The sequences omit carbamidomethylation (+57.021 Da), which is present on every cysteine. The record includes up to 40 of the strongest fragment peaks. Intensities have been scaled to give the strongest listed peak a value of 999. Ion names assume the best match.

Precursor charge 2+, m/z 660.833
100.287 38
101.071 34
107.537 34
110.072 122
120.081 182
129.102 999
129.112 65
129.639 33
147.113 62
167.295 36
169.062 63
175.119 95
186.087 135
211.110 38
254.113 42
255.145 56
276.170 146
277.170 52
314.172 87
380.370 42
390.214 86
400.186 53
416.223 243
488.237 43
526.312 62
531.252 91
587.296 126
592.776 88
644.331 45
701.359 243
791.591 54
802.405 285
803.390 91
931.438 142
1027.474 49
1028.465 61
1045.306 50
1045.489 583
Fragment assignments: 175.119 y(1) +R, 416.223 y(4) +GSP, 531.252 y(5) +D, 644.331 y(6) +I, 701.359 y(7) +G, 802.405 y(8) +T, 931.438 y(9) +E, 1045.489 y(10) +N, 587.296 y(11)²⁺ +K, 276.170 b(2) +FK, 390.214 b(3) +N, 255.145 y(2)-NH3, 1027.474 y(10)-H2O, 1028.465 y(10)-NH3, 120.081 Imm-F, 129.112 Imm-R
Hits:
1) FKNETGIDGSPR (confidence 99%)
Mods: none; Formula: C56H89N17O20; Intensity explained: 53%; Bonds covered: 9 of 11; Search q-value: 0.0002; Species: Anaerostipes caccae; Neutral mass: 1319.651 Da

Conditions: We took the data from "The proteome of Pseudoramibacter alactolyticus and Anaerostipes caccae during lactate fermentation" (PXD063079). The study's record names Anaerostipes caccae and Pseudoramibacter alactolyticus. Conditions of this sample: material: cells; time: mid-exponential phase. Protein cleavage by trypsin. Which instrument and fragmentation? Q Exactive and HCD.